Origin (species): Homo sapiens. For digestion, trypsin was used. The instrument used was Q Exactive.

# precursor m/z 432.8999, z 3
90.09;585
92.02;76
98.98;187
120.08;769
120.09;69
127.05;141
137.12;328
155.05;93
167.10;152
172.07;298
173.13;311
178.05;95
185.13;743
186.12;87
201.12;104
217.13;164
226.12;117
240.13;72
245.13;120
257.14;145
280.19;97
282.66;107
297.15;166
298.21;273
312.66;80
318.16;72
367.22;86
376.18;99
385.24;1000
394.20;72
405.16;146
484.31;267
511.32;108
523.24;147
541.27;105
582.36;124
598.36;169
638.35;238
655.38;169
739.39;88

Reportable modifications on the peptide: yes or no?
Yes; a heavy SILAC label on K1, carbamidomethylation on C2 and a heavy SILAC label on R11.

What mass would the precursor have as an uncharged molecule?
It comes to 1295.678 Da, via (m/z − 1.00728) × 3.

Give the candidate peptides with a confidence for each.
K[+8.0142]C[+57.0215]PFTGNVSIR[+10.0083] (very high)

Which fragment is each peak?
120.08  imm. F
172.07  GN internal
173.13  SI-CO internal
185.13  y1
201.12  SI internal
217.13  PF-CO internal
245.13  PF internal
297.15  b2
298.21  y2
312.66  b5-H2O^2+
385.24  y3
394.20  b3
405.16  C[+57.0215]PF internal
484.31  y4
541.27  b4
598.36  y5
638.35  y6-NH3
655.38  y6
739.39  y7-NH3

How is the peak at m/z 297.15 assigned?
Ion: b2. m/z: 297.15. Corresponds to the first 2 residues (KC), charge 1+.

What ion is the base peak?
The ion observed at m/z 385.24 is y3. It represents the last 3 residues (SIR), charge 1+.

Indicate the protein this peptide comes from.
Small ribosomal subunit protein uS17 (RPS11, P62280), residues 59 to 69.

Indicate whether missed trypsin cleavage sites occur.
Zero missed sites.